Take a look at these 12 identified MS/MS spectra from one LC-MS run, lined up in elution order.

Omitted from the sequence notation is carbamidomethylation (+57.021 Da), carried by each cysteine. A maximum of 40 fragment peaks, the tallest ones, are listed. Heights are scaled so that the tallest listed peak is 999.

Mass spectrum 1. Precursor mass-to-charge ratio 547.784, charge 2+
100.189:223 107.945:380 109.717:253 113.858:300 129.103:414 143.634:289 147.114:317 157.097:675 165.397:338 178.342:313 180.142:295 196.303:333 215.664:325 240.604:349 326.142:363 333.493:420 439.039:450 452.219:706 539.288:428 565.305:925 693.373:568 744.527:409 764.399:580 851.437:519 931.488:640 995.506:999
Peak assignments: 147.114 [y1]; 452.219 [y4]; 565.305 [y5]; 693.373 [y6]; 764.399 [y7]; 851.437 [y8]; 157.097 [b2]; 931.488 [y10-64]; 129.103 [a2]
Likeliest peptide: VGSSAQISAM(ox)K
Probability: 99%
Share of listed intensity explained: 45%
Backbone bonds with an ion: 7 of 10

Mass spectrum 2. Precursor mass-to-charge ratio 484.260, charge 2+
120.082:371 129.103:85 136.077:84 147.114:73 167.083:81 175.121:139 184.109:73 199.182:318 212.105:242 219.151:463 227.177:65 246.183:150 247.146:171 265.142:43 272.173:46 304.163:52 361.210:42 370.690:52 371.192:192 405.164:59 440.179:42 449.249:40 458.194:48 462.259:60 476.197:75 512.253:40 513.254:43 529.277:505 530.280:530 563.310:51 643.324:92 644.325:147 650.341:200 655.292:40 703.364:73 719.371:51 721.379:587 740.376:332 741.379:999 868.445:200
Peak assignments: 147.114 [y1]; 246.183 [y2]; 361.210 [y3]; 462.259 [y4]; 563.310 [y5]; 650.341 [y6]; 721.379 [y7]; 868.445 [y8]; 247.146 [b2]; 129.103 [y1-18]; 703.364 [y7-18]; 219.151 [a2]; 405.164 [internal-STTD]; 120.082 [Imm-F]
Likeliest peptide: VFASTTDVK
Probability: 99%
Share of listed intensity explained: 37%
Backbone bonds with an ion: 8 of 8

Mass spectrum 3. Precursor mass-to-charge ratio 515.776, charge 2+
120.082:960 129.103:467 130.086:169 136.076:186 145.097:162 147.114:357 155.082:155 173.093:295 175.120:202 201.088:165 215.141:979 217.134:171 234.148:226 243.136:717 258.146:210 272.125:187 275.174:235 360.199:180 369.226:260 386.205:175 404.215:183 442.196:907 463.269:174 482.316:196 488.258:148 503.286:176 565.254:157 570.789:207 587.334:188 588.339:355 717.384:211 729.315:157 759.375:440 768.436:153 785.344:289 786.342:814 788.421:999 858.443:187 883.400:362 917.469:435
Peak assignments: 147.114 [y1]; 275.174 [y2]; 404.215 [y3]; 588.339 [y5]; 717.384 [y6]; 788.421 [y7]; 917.469 [y8]; 243.136 [b2]; 129.103 [y1-18]; 130.086 [y1-17]; 258.146 [y2-17]; 386.205 [y3-18]; 215.141 [a2]; 272.125 [internal-AEA]
Likeliest peptide: LEAEALEQK
Probability: 99%
Share of listed intensity explained: 43%
Backbone bonds with an ion: 7 of 8

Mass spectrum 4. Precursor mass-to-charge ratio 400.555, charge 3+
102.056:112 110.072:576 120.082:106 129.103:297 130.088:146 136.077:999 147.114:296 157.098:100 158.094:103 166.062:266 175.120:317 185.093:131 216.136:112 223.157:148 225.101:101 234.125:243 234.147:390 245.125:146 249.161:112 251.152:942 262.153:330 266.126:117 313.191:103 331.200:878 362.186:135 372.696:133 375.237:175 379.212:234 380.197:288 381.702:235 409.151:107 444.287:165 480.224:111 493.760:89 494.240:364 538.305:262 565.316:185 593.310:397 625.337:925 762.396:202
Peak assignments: 147.114 [y1]; 234.147 [y2]; 331.200 [y3]; 444.287 [y4]; 251.152 [b2]; 380.197 [b3]; 494.240 [b4]; 593.310 [b5]; 129.103 [y1-18]; 130.088 [y1-17]; 216.136 [y2-18]; 313.191 [y3-18]; 157.098 [y3-18^2]; 362.186 [b3-18]; 223.157 [a2]; 565.316 [a5]; 185.093 [internal-PS]; 480.224 [internal-HENV]; 102.056 [Imm-E]; 110.072 [Imm-H]; 136.077 [Imm-Y]
Likeliest peptide: LHENVYIPSK
Probability: 99%
Share of listed intensity explained: 62%
Backbone bonds with an ion: 8 of 9
Probable co-eluting peptide: IHQESELHSYLSR (4+, m/z 400.46): 175.120 [y1]; 262.153 [y2]; 375.237 [y3]; 379.212 [b3]; 538.305 [y4]; 625.337 [y5]; 762.396 [y6]

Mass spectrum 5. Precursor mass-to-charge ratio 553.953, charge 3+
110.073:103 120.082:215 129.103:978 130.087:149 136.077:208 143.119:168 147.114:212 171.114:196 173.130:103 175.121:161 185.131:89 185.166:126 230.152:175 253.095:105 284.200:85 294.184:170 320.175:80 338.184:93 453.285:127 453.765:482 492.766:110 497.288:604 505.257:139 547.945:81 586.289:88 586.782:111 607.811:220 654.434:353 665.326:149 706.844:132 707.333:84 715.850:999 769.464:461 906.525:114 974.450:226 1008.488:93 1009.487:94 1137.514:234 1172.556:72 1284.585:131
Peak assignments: 147.114 [y1]; 294.184 [y2]; 586.289 [y4]; 492.766 [y7^2]; 607.811 [y9^2]; 665.326 [y10^2]; 715.850 [y11^2]; 230.152 [b2]; 129.103 [y1-18]; 130.087 [y1-17]; 706.844 [y11-18^2]; 707.333 [y11-17^2]; 547.945 [prec-18^3]; 120.082 [Imm-F]; 136.077 [Imm-Y]
Likeliest peptide: TKTDTELREEYFK
Probability: 99%
Share of listed intensity explained: 47%
Backbone bonds with an ion: 7 of 12

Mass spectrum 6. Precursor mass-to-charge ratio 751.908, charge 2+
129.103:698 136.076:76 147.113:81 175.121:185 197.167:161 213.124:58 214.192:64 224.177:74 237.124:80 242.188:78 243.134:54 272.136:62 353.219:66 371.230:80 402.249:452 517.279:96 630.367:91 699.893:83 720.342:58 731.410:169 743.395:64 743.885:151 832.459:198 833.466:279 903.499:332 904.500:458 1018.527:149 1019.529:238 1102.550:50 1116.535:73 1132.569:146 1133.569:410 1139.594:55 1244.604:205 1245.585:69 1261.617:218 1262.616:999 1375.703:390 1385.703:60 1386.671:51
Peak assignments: 175.121 [y1]; 402.249 [y3]; 517.279 [y4]; 630.367 [y5]; 731.410 [y6]; 832.459 [y7]; 903.499 [y8]; 1018.527 [y9]; 1132.569 [y10]; 1261.617 [y11]; 242.188 [b2]; 371.230 [b3]; 272.136 [y2-17]; 224.177 [b2-18]; 353.219 [b3-18]; 214.192 [a2]; 743.395 [prec-17^2]
Likeliest peptide: KIENDATTLDLNR
Probability: 90%
Share of listed intensity explained: 34%
Backbone bonds with an ion: 10 of 12

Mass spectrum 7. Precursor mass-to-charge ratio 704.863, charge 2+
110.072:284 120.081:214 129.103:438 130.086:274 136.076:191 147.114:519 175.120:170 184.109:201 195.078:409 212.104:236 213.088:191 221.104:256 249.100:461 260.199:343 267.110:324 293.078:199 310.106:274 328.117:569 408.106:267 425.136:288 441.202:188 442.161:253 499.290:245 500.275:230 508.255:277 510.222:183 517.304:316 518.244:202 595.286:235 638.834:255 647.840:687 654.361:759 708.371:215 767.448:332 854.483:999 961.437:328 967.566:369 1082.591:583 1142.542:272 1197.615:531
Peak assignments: 147.114 [y1]; 260.199 [y2]; 517.304 [y4]; 654.361 [y5]; 767.448 [y6]; 854.483 [y7]; 967.566 [y8]; 1082.591 [y9]; 1197.615 [y10]; 647.840 [y11^2]; 212.104 [b2]; 442.161 [b4]; 129.103 [y1-18]; 130.086 [y1-17]; 499.290 [y4-18]; 500.275 [y4-17]; 638.834 [y11-18^2]; 195.078 [b2-17]; 310.106 [b3-17]; 425.136 [b4-17]; 184.109 [a2]; 213.088 [internal-PD]; 328.117 [internal-PDD]; 441.202 [internal-PDDL]; 508.255 [internal-LHQE]; 110.072 [Imm-H]
Likeliest peptide: NPDDLSLHQELK
Probability: 99%
Share of listed intensity explained: 74%
Backbone bonds with an ion: 10 of 11

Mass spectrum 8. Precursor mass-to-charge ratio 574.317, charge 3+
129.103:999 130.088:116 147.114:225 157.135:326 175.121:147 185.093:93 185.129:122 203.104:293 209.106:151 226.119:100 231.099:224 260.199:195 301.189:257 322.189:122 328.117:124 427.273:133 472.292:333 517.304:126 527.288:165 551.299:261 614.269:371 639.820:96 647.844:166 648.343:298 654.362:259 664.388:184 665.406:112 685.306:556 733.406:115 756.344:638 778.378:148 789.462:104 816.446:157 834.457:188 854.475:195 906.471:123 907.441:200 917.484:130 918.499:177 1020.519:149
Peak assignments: 147.114 [y1]; 260.199 [y2]; 517.304 [y4]; 654.362 [y5]; 854.475 [y7]; 647.844 [y11^2]; 185.129 [b2]; 427.273 [b4]; 129.103 [y1-18]; 130.088 [y1-17]; 816.446 [y14-18^2]; 157.135 [a2]; 328.117 [internal-PDD]
Likeliest peptide: ALKNPDDLSLHQELK
Probability: 99%
Share of listed intensity explained: 35%
Backbone bonds with an ion: 7 of 14

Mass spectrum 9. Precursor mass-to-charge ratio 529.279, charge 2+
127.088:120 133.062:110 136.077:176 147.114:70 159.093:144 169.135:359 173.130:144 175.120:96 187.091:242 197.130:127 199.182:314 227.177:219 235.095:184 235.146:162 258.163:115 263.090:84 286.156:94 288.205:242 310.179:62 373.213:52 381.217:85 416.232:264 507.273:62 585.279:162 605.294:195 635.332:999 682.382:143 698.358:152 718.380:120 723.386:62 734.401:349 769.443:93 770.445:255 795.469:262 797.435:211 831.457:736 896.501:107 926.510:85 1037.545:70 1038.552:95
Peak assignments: 147.114 [y1]; 310.179 [y2]; 381.217 [y3]; 682.382 [y6]; 795.469 [y7]; 926.510 [y8]; 263.090 [b2]; 235.095 [a2]; 136.077 [Imm-Y]
Likeliest peptide: MMLSTIAYK
Probability: 99%
Share of listed intensity explained: 15%
Backbone bonds with an ion: 6 of 8

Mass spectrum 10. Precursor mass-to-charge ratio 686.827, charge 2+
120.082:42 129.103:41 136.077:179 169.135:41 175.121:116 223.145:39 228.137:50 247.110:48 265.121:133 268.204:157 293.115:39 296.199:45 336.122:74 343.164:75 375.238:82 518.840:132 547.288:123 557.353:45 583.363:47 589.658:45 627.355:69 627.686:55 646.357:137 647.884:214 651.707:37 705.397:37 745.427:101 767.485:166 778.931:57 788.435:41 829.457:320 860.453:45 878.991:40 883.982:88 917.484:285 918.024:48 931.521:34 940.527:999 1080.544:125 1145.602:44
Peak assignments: 175.121 [y1]; 375.238 [y3]; 547.288 [y5]; 646.357 [y6]; 745.427 [y7]; 860.453 [y8]; 917.484 [y9]; 1080.544 [y10]; 293.115 [b2]; 265.121 [a2]; 336.122 [internal-YGD]; 136.077 [Imm-Y]
Likeliest peptide: EYYGDVVGDLSR
Probability: 99%
Share of listed intensity explained: 32%
Backbone bonds with an ion: 8 of 11

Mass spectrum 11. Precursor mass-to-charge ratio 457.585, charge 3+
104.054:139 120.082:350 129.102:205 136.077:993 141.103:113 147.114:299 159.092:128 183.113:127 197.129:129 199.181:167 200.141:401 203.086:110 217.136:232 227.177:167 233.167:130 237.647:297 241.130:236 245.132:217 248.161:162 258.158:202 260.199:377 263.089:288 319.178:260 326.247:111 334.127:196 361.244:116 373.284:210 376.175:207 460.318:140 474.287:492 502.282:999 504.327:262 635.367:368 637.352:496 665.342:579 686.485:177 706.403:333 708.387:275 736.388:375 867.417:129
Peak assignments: 147.114 [y1]; 260.199 [y2]; 373.284 [y3]; 504.327 [y4]; 635.367 [y5]; 706.403 [y6]; 258.158 [b2]; 502.282 [b4]; 665.342 [b5]; 736.388 [b6]; 867.417 [b7]; 129.102 [y1-18]; 241.130 [b2-17]; 474.287 [a4]; 637.352 [a5]; 708.387 [a6]; 199.181 [internal-LL-28]; 203.086 [internal-AM]; 217.136 [internal-PF-28]; 227.177 [internal-LL]; 245.132 [internal-PF]; 263.089 [internal-MM]; 334.127 [internal-AMM]; 376.175 [internal-MML]; 104.054 [Imm-M]; 120.082 [Imm-F]; 136.077 [Imm-Y]
Likeliest peptide: TRPFYAMMLLK
Probability: 99%
Share of listed intensity explained: 80%
Backbone bonds with an ion: 8 of 10

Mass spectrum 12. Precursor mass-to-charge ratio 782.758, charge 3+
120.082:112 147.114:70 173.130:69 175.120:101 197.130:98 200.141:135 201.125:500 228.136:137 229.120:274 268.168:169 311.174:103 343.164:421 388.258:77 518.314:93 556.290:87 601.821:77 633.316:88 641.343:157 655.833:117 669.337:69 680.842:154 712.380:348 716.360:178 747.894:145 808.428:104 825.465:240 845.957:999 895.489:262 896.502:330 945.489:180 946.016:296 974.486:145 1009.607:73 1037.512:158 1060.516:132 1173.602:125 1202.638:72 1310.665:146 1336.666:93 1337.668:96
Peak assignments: 147.114 [y1]; 388.258 [y4]; 808.428 [y8]; 945.489 [y9]; 1060.516 [y10]; 1173.602 [y11]; 1310.665 [y12]; 655.833 [y12^2]; 712.380 [y13^2]; 747.894 [y14^2]; 845.957 [y16^2]; 895.489 [y17^2]; 946.016 [y18^2]; 229.120 [b2]; 343.164 [b3]; 201.125 [a2]; 197.130 [internal-VP]; 200.141 [internal-LN-28]; 228.136 [internal-LN]; 268.168 [internal-PVA]; 518.314 [internal-PVALH]; 120.082 [Imm-F]
Likeliest peptide: DLNITVPVALHLDHGSFEGALK
Probability: 99%
Share of listed intensity explained: 68%
Backbone bonds with an ion: 14 of 21

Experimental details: The digest was prepared with trypsin. Spectra were recorded on Orbitrap Fusion Lumos using HCD fragmentation.